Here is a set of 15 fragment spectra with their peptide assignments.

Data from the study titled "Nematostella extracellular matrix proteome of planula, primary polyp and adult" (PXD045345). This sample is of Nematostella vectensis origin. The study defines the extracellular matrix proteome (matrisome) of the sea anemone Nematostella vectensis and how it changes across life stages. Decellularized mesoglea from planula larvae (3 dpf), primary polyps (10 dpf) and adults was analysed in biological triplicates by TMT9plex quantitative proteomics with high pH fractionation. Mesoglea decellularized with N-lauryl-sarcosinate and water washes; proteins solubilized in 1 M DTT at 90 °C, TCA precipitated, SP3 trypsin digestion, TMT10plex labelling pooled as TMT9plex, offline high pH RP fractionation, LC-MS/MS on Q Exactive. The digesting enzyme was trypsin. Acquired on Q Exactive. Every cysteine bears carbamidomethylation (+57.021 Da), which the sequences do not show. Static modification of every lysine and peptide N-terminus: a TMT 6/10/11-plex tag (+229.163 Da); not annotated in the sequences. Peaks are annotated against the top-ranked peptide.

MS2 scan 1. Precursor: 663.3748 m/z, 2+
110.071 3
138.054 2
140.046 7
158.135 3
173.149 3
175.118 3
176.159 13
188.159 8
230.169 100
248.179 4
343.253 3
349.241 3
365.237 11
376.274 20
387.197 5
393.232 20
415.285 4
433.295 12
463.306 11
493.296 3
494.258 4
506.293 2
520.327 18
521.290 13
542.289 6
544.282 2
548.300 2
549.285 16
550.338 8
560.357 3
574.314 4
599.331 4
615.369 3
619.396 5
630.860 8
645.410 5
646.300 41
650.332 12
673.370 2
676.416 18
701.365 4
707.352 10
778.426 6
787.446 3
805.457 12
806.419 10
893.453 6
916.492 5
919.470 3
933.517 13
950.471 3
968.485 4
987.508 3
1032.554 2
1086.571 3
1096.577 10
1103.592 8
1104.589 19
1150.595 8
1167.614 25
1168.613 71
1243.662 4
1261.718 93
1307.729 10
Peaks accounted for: 230.169 = intact tag | 393.232 = b1 | 376.274 = y1 | 520.327 = y3 | 676.416 = y5 | 933.517 = y7 | 521.290 = b2 | 805.457 = y6 | 650.332 = b3 | 433.295 = y2 | 365.237 = a1 | 806.419 = b5 | 707.352 = b4 | 778.426 = a5 | 893.453 = b6 | 916.492 = y7-NH3 | 619.396 = y4 | 415.285 = y2-H2O | 493.296 = a2 | 787.446 = y6-H2O | 950.471 = b7
Rank 1: YQEGVSGK
Confidence: confident
Also possible: n/a
Bonds covered: 7 of 7 | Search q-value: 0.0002 | Measured neutral mass: 1324.735 Da

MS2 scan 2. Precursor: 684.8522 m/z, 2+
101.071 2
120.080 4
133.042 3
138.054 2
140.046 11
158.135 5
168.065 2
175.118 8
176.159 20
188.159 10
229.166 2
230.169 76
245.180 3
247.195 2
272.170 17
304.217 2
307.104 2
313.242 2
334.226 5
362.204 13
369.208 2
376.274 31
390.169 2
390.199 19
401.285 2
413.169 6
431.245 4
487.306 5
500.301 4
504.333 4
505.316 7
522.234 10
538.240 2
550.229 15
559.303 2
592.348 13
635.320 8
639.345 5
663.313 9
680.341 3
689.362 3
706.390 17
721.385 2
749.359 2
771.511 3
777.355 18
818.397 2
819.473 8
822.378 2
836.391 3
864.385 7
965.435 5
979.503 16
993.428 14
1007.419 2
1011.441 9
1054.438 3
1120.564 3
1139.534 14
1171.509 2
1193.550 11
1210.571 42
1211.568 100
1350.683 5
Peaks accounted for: 230.169 = intact tag | 376.274 = y1 | 390.199 = b1 | 777.355 = b4 | 706.390 = y4 | 979.503 = y6 | 550.229 = b2 | 993.428 = b6 | 362.204 = a1 | 592.348 = y3 | 522.234 = a2 | 663.313 = b3 | 635.320 = a3 | 819.473 = y5 | 864.385 = b5 | 505.316 = y2 | 965.435 = a6 | 487.306 = y2-H2O | 689.362 = y4-NH3 | 836.391 = a5 | 133.042 = imm C(cam) | 749.359 = a4
Rank 1: CCLNSEK
Confidence: confident
Also possible: n/a
Bonds covered: 6 of 6 | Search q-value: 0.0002 | Measured neutral mass: 1367.690 Da

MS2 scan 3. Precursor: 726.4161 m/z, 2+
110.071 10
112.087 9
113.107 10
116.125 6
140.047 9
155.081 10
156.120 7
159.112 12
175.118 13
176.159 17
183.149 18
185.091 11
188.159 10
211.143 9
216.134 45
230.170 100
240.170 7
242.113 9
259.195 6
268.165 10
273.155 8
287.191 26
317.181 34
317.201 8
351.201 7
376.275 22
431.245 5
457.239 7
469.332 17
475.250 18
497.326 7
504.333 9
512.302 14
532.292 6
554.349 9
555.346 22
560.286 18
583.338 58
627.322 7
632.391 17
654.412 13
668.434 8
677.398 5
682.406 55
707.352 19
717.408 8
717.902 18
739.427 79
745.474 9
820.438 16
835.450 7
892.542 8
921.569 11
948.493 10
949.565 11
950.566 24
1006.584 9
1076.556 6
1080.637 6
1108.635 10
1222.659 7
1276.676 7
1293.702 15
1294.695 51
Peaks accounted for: 230.170 = intact tag | 376.275 = y1 | 707.352 = b4 | 717.902 = precursor-NH3(2+) | 560.286 = b3 | 632.391 = y3 | 820.438 = b5 | 948.493 = b6 | 745.474 = y4 | 504.333 = y2 | 892.542 = y5 | 717.408 = precursor-H2O(2+) | 317.201 = b1 | 1076.556 = b7 | 532.292 = a3 | 431.245 = b2
Rank 1: SNEFIQQK
Confidence: confident
Also possible: n/a
Bonds covered: 7 of 7 | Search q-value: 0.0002 | Measured neutral mass: 1450.818 Da

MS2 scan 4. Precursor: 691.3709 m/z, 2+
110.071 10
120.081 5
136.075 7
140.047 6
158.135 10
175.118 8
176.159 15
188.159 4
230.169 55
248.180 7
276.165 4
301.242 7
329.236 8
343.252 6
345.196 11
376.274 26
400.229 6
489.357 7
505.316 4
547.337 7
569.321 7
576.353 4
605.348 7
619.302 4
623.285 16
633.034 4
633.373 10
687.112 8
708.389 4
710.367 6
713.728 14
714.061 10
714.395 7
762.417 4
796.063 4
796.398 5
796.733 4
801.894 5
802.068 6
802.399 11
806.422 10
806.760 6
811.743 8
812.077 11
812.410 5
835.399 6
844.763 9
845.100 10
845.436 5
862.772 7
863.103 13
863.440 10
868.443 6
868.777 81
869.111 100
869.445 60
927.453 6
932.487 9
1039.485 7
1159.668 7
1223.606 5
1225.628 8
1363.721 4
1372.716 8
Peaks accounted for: 230.169 = intact tag | 376.274 = y1 | 605.348 = b3 | 547.337 = y3 | 1039.485 = y7 | 343.252 = b1 | 835.399 = b5 | 120.081 = imm F
Rank 1: IFDDDGNK
Confidence: fairly confident
Also possible: n/a
Bonds covered: 4 of 7 | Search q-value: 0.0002 | Measured neutral mass: 1380.727 Da

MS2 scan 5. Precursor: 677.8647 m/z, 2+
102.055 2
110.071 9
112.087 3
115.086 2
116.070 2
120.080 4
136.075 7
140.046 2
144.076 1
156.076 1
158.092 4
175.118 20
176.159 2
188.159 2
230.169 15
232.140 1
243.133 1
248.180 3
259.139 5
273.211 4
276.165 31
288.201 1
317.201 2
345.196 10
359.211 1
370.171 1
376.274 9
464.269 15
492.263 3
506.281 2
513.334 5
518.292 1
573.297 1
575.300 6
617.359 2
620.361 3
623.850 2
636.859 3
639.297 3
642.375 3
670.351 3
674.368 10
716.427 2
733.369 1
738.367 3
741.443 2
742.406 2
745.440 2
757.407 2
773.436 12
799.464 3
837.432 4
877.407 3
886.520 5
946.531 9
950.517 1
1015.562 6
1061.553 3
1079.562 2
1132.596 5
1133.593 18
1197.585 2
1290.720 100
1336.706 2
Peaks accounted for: 276.165 = y2 | 175.118 = y1 | 230.169 = intact tag | 464.269 = a2 | 773.436 = b5-CH4SO | 345.196 = b1 | 674.368 = b4-CH4SO | 946.531 = y8-CH4SO | 1015.562 = b7-CH4SO | 575.300 = b3-CH4SO | 886.520 = b6-CH4SO | 259.139 = y2-NH3 | 158.092 = y1-NH3 | 120.080 = imm F | 837.432 = b5 | 492.263 = b2 | 738.367 = b4 | 799.464 = y7-CH4SO | 639.297 = b3 | 1061.553 = b7-H2O | 112.087 = imm R-NH3 | 102.055 = imm E | 317.201 = a1 | 617.359 = y5 | 716.427 = y6 | 1079.562 = b7 | 518.292 = y4 | 950.517 = b6
Rank 1: DFM(+15.99)VVIETR
Confidence: confident
Also possible: n/a
Bonds covered: 8 of 8 | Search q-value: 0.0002 | Measured neutral mass: 1353.715 Da

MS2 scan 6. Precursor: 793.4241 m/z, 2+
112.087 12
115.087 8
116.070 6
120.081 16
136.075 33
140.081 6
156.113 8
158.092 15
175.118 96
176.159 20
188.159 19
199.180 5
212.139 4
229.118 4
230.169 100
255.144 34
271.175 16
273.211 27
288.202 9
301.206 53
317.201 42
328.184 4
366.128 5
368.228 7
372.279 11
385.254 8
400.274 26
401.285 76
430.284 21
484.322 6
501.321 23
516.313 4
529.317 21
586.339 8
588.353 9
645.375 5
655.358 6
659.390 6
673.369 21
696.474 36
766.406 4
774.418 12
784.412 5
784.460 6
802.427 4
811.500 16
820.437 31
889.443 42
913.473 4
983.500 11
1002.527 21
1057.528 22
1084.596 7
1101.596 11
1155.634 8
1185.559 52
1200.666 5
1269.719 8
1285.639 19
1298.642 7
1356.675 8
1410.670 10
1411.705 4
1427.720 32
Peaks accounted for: 230.169 = intact tag | 175.118 = y1 | 401.285 = y3 | 301.206 = b1 | 1185.559 = b9 | 136.075 = imm Y | 820.437 = b6 | 273.211 = a1 | 400.274 = b2 | 501.321 = a3 | 1057.528 = y9 | 529.317 = b3 | 673.369 = b5 | 1285.639 = y11 | 271.175 = y2-NH3 | 120.081 = imm F | 158.092 = y1-NH3 | 112.087 = imm R-NH3 | 372.279 = a2 | 983.500 = b7 | 288.202 = y2 | 586.339 = b4 | 1298.642 = b10 | 655.358 = b5-H2O | 784.412 = precursor-H2O(2+) | 645.375 = a5 | 366.128 = internal YSD | 516.313 = y4 | 229.118 = internal VE | 802.427 = b6-H2O | 913.473 = y7 | 766.406 = y6
Rank 1: AVEGSFYSDILR
Confidence: confident
Also possible: n/a
Bonds covered: 11 of 11 | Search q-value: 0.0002 | Measured neutral mass: 1584.834 Da

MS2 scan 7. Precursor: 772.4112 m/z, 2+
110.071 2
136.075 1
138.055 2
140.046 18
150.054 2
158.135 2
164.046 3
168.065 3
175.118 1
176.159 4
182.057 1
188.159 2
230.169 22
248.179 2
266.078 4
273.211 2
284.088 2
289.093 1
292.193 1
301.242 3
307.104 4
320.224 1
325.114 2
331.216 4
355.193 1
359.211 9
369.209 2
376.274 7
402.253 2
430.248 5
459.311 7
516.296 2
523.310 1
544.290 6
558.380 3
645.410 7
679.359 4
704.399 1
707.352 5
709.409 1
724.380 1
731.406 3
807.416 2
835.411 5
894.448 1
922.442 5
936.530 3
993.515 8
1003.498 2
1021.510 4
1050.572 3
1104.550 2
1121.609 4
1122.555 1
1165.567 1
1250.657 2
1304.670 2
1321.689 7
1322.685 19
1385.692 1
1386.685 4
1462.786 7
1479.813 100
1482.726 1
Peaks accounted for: 230.169 = intact tag | 359.211 = b1 | 993.515 = a7 | 376.274 = y1 | 459.311 = y2-CH4SO | 645.410 = y4-CH4SO | 544.290 = b3 | 922.442 = b6 | 707.352 = b4 | 835.411 = b5 | 430.248 = b2 | 1021.510 = b7 | 331.216 = a1 | 679.359 = a4 | 1121.609 = y8-CH4SO | 1050.572 = y7-CH4SO | 936.530 = y6-CH4SO | 558.380 = y3-CH4SO | 402.253 = a2 | 1104.550 = b8-CH4SO | 1003.498 = b7-H2O | 807.416 = a5 | 516.296 = a3 | 136.075 = imm Y | 709.409 = y4 | 894.448 = a6 | 523.310 = y2
Rank 1: EANYQSVM(+15.99)K
Confidence: confident
Also possible: n/a
Bonds covered: 8 of 8 | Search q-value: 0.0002 | Measured neutral mass: 1542.808 Da

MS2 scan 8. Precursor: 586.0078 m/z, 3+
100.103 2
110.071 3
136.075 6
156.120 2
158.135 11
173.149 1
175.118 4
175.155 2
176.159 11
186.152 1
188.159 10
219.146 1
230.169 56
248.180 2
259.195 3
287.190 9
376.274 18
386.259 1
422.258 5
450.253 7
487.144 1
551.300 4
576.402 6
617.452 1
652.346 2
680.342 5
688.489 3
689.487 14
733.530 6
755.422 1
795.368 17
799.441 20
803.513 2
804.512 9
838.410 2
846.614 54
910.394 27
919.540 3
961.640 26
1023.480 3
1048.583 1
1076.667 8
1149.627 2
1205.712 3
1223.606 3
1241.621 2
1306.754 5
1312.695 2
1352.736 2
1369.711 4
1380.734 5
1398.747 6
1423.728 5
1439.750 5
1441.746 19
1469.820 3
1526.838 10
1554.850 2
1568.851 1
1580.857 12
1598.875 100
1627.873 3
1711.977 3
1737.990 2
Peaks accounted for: 230.169 = intact tag | 846.614 = y3 | 910.394 = b6 | 961.640 = y4 | 376.274 = y1 | 795.368 = b5 | 287.190 = b1 | 1076.667 = y5 | 450.253 = b2 | 733.530 = y2 | 136.075 = imm Y | 1306.754 = y7 | 680.342 = b4 | 422.258 = a2 | 1380.734 = b8 | 551.300 = b3 | 1023.480 = b7 | 1469.820 = y8 | 259.195 = a1 | 1205.712 = y6 | 1352.736 = a8 | 652.346 = a4
Rank 1: GYTEDDIKK
Confidence: confident
Also possible: n/a
Bonds covered: 8 of 8 | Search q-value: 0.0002 | Measured neutral mass: 1755.002 Da

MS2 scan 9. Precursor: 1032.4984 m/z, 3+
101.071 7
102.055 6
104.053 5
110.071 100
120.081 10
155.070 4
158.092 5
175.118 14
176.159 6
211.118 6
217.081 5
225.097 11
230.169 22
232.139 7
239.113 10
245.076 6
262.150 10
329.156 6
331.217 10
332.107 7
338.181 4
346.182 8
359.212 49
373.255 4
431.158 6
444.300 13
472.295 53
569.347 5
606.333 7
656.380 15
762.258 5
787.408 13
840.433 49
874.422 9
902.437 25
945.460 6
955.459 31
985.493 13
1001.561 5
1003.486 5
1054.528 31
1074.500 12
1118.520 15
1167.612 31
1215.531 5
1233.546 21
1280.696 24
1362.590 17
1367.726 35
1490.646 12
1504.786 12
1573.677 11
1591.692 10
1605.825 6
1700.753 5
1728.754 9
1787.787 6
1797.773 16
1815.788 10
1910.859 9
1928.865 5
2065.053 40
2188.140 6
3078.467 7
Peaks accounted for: 110.071 = imm H | 472.295 = b2 | 840.433 = y7 | 359.212 = b1 | 1367.726 = y12 | 1167.612 = y10 | 1054.528 = y9 | 955.459 = y8 | 902.437 = b6 | 1280.696 = y11 | 230.169 = intact tag | 1233.546 = b9 | 1362.590 = b10 | 1797.773 = b14-H2O | 656.380 = b4 | 1118.520 = b8 | 175.118 = y1 | 444.300 = a2 | 1490.646 = b11 | 1504.786 = y13 | 1573.677 = b12-H2O | 225.097 = internal HS | 331.217 = a1 | 239.113 = internal TH | 1591.692 = b12 | 1815.788 = b14 | 120.081 = imm F | 1910.859 = b15-H2O | 1728.754 = b13 | 346.182 = y3 | 101.071 = imm Q | 332.107 = internal DTD | 606.333 = y5 | 232.139 = y2 | 102.055 = imm E | 211.118 = internal TH-CO | 431.158 = internal PSMD | 1787.787 = a14 | 1605.825 = y14 | 245.076 = internal DE | 329.156 = y3-NH3 | 158.092 = y1-NH3 | 1003.486 = b7 | 104.053 = imm M | 1928.865 = b15 | 217.081 = internal DT | 1700.753 = a13 | 1215.531 = b9-H2O | 569.347 = b3 | 338.181 = internal HSL
Rank 1: ELPSMDTDDEQTHSLLVDSFLFNGR
Confidence: confident
Also possible: n/a
Bonds covered: 21 of 24 | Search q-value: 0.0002 | Measured neutral mass: 3094.473 Da

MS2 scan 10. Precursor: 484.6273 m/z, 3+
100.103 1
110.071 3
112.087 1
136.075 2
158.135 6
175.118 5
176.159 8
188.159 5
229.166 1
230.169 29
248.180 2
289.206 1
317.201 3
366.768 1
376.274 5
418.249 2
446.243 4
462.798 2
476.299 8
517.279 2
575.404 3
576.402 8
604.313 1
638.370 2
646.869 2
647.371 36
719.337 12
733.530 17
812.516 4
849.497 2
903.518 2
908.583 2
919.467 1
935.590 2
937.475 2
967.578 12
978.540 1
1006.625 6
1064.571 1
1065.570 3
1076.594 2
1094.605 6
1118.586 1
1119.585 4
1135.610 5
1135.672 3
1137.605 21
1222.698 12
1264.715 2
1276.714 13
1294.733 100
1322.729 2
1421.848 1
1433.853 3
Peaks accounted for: 230.169 = intact tag | 733.530 = y2 | 719.337 = b5 | 1006.625 = y5 | 376.274 = y1 | 446.243 = b2 | 317.201 = b1 | 1135.672 = y6 | 935.590 = y4 | 517.279 = b3 | 1076.594 = b6 | 418.249 = a2 | 289.206 = a1 | 604.313 = b4
Rank 1: SEASDKK
Confidence: confident
Also possible: n/a
Bonds covered: 6 of 6 | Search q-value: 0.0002 | Measured neutral mass: 1450.860 Da

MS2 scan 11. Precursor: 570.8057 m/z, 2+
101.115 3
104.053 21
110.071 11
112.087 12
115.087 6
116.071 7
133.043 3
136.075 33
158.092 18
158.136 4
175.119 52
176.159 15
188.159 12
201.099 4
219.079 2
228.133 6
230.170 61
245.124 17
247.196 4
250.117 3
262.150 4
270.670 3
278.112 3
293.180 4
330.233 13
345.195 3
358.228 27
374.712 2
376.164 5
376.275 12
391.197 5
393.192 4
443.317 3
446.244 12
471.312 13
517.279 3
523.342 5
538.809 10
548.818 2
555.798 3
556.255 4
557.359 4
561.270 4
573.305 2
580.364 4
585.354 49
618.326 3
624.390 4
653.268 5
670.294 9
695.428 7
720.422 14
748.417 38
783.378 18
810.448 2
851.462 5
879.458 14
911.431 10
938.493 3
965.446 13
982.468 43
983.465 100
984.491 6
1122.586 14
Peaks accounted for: 230.170 = intact tag | 175.119 = y1 | 585.354 = b3 | 748.417 = b4 | 136.075 = imm Y | 358.228 = b1 | 104.053 = imm M | 158.092 = y1-NH3 | 783.378 = y6 | 245.124 = y2-NH3 | 879.458 = b5 | 720.422 = a4 | 330.233 = a1 | 471.312 = b2 | 112.087 = imm R-NH3 | 670.294 = y5 | 228.133 = internal LN | 653.268 = y5-NH3 | 376.164 = y3-NH3 | 851.462 = a5 | 391.197 = internal LNY | 556.255 = y4 | 557.359 = a3 | 262.150 = y2 | 393.192 = y3 | 443.317 = a2 | 278.112 = internal NY | 250.117 = internal NY-CO | 219.079 = internal MS
Rank 1: QLNYMSR
Confidence: confident
Also possible: n/a
Bonds covered: 6 of 6 | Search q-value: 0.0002 | Measured neutral mass: 1139.597 Da

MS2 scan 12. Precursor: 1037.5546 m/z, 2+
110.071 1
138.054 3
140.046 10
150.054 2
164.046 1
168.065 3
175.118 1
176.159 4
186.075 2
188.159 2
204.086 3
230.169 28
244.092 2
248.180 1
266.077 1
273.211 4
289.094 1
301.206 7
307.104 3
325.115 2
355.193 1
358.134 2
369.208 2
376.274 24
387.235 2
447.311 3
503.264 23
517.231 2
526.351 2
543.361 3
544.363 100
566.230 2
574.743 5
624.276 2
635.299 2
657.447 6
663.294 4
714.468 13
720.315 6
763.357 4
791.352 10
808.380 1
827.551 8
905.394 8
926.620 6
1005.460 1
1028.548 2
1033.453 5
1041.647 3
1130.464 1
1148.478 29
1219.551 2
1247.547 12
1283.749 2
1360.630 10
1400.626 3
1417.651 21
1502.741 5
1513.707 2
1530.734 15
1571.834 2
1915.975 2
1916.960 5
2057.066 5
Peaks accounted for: 544.363 = y3 | 1148.478 = b9 | 230.169 = intact tag | 376.274 = y1 | 503.264 = b3 | 1417.651 = b12 | 1530.734 = b13 | 714.468 = y5 | 1247.547 = b10 | 791.352 = b6 | 1360.630 = b11 | 827.551 = y6 | 905.394 = b7 | 301.206 = b1 | 926.620 = y7 | 720.315 = b5 | 657.447 = y4 | 1502.741 = a13 | 1033.453 = b8 | 663.294 = b4 | 763.357 = a6 | 273.211 = a1 | 447.311 = y2 | 1400.626 = b12-NH3 | 1041.647 = y8 | 358.134 = internal NQD | 1571.834 = y13 | 1028.548 = precursor-H2O(2+) | 526.351 = y3-H2O | 635.299 = a4 | 1513.707 = b13-NH3 | 1219.551 = a10 | 1283.749 = y10 | 244.092 = internal QD | 1130.464 = b9-H2O | 289.094 = internal CGA | 1005.460 = a8
Rank 1: ASDCGANQDVLGIPAK
Confidence: confident
Also possible: n/a
Bonds covered: 14 of 15 | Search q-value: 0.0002 | Measured neutral mass: 2073.095 Da

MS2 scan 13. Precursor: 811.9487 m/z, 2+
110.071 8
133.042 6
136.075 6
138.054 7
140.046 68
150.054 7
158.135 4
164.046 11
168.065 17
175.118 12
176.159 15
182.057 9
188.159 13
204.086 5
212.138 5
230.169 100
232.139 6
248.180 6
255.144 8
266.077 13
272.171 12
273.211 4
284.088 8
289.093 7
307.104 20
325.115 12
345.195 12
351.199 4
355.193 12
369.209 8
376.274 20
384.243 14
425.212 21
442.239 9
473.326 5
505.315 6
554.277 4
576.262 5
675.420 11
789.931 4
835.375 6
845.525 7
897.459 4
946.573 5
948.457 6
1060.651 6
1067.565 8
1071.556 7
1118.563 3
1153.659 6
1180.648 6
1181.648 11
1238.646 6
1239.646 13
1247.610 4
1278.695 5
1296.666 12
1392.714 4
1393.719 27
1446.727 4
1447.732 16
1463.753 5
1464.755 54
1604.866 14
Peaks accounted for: 230.169 = intact tag | 376.274 = y1 | 345.195 = b1 | 675.420 = y4 | 845.525 = y6 | 835.375 = b6 | 948.457 = b7 | 133.042 = imm C(cam) | 505.315 = y2 | 946.573 = y7 | 1278.695 = y10 | 576.262 = b3 | 1247.610 = b10 | 1118.563 = b9
Rank 1: DACTTGIGLEK
Confidence: fairly confident
Also possible: n/a
Bonds covered: 8 of 10 | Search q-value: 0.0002 | Measured neutral mass: 1621.883 Da

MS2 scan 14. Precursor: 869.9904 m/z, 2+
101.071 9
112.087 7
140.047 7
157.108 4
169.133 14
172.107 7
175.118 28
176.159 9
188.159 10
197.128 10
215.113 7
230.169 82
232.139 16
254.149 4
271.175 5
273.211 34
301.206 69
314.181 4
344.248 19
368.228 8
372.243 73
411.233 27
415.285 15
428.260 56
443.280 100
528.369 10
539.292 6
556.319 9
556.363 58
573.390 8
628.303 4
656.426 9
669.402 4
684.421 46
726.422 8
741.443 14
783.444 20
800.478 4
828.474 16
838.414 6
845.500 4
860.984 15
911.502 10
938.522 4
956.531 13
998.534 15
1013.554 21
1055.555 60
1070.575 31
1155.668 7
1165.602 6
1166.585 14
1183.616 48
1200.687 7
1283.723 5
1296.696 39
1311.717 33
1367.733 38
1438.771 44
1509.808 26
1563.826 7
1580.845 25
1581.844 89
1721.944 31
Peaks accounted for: 443.280 = b3 | 230.169 = intact tag | 372.243 = b2 | 301.206 = b1 | 1055.555 = y11 | 556.363 = b4 | 428.260 = y4 | 1183.616 = y12 | 684.421 = b5 | 1438.771 = y15 | 1296.696 = y13 | 1367.733 = y14 | 273.211 = a1 | 1311.717 = b12 | 1070.575 = b10 | 175.118 = y1 | 411.233 = y4-NH3 | 1013.554 = b9 | 783.444 = y8 | 344.248 = a2 | 232.139 = y2 | 828.474 = b7 | 415.285 = a3 | 860.984 = precursor-H2O(2+) | 998.534 = y10 | 169.133 = internal PV-CO | 1166.585 = y12-NH3 | 741.443 = b6 | 956.531 = b8 | 197.128 = internal PV | 911.502 = y9 | 528.369 = a4 | 556.319 = y5 | 101.071 = imm Q | 656.426 = a5 | 726.422 = y7 | 112.087 = imm R-NH3 | 215.113 = y2-NH3 | 1165.602 = y12-H2O | 539.292 = y5-NH3 | 1283.723 = a12 | 800.478 = a7 | 157.108 = y1-H2O | 254.149 = internal PVG | 669.402 = y6 | 938.522 = b8-H2O | 314.181 = y3-NH3
Rank 1: AAALQGSQGGLQPVGR
Confidence: confident
Also possible: n/a
Bonds covered: 14 of 15 | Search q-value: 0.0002 | Measured neutral mass: 1737.966 Da

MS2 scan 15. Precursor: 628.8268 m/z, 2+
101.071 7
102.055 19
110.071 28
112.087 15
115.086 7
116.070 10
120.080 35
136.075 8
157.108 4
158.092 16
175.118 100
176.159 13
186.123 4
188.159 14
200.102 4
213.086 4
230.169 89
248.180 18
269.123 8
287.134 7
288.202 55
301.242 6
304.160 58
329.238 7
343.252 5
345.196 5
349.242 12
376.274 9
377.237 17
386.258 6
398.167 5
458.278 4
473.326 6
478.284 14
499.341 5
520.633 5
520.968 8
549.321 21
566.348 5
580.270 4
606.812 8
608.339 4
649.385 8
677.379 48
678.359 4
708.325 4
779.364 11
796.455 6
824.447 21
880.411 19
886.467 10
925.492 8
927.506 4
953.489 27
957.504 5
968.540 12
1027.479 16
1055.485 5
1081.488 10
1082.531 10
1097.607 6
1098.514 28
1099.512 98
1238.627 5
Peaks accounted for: 175.118 = y1 | 230.169 = intact tag | 304.160 = y2 | 677.379 = b4 | 120.080 = imm F | 953.489 = b6 | 824.447 = b5 | 549.321 = b3 | 102.055 = imm E | 880.411 = y7 | 377.237 = b1 | 158.092 = y1-NH3 | 112.087 = imm R-NH3 | 478.284 = b2 | 349.242 = a1 | 779.364 = y6 | 1082.531 = b7 | 649.385 = a4 | 925.492 = a6 | 101.071 = imm Q | 287.134 = y2-NH3 | 796.455 = a5 | 157.108 = y1-H2O | 708.325 = y5 | 580.270 = y4 | 200.102 = internal AQ
Rank 1: FTAQFEER
Confidence: confident
Also possible: n/a
Bonds covered: 7 of 7 | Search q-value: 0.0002 | Measured neutral mass: 1255.639 Da